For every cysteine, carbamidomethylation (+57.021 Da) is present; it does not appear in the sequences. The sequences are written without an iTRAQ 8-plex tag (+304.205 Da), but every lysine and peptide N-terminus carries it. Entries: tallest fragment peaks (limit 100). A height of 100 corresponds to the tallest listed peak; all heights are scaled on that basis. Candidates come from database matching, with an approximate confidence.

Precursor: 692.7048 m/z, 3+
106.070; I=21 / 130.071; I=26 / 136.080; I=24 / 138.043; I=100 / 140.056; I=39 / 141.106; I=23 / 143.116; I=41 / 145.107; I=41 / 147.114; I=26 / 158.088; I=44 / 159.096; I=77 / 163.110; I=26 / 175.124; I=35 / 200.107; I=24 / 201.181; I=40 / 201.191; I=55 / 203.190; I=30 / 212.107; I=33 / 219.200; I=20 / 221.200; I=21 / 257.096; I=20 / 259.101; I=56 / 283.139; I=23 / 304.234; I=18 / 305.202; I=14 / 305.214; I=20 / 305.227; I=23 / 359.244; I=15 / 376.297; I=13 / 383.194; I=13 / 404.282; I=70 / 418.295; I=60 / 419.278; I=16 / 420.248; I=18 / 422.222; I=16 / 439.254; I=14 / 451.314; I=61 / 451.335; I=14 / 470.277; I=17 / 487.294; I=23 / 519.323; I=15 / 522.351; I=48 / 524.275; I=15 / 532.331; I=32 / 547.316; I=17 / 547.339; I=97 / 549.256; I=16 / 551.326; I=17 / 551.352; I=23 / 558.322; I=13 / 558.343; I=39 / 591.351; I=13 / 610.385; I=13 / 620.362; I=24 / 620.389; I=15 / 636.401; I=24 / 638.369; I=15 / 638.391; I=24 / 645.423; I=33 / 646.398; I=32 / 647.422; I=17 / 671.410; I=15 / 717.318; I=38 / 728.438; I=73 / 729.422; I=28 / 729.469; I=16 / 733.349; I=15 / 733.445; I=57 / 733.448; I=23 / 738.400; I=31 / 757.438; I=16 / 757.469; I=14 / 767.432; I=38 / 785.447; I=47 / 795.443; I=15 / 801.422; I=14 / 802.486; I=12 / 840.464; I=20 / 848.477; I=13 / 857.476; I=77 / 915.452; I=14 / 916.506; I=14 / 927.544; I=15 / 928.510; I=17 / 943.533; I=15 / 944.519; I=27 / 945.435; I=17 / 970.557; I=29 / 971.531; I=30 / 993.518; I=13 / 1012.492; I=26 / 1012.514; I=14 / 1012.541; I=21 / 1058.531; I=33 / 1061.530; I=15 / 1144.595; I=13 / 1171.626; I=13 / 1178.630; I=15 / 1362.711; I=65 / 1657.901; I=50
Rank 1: VFSFWLSGDPNAK
Confidence: 99%
Modified residues: only the fixed ones; Molecular formula: C84[13C]14H146N22[15N]2O25; Backbone bonds with an ion: 11 of 12; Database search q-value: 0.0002; Residues the ladder does not order: L6-S7
Annotation: b1 = 404.282, y1 = 451.314, y2 = 522.351, b4 = 785.447, b4-H2O = 767.432, b5 = 971.531, b3 = 638.391, b3-H2O = 620.362, y3 = 636.401, y4 = 733.448, b2 = 551.352, cleaved tag = 305.214, a5 = 943.533, y5 = 848.477, b7 = 1171.626, a3 = 610.385

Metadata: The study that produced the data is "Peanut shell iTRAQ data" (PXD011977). organism=Arachis hypogaea. Proteomic identification and quantitation of peanut shells under different treatment conditions. Samples were iTRAQ-labelled, pooled into two multiplexed sets, and each set was separated into high-pH reversed-phase fractions analysed by LC-MS/MS. Sample conditions: run type: fraction series; material: shell; extract: high-pH reversed-phase peptide fraction; itraq channels: mixed treatment conditions. Cleavage enzyme: trypsin. Measured on TripleTOF 5600.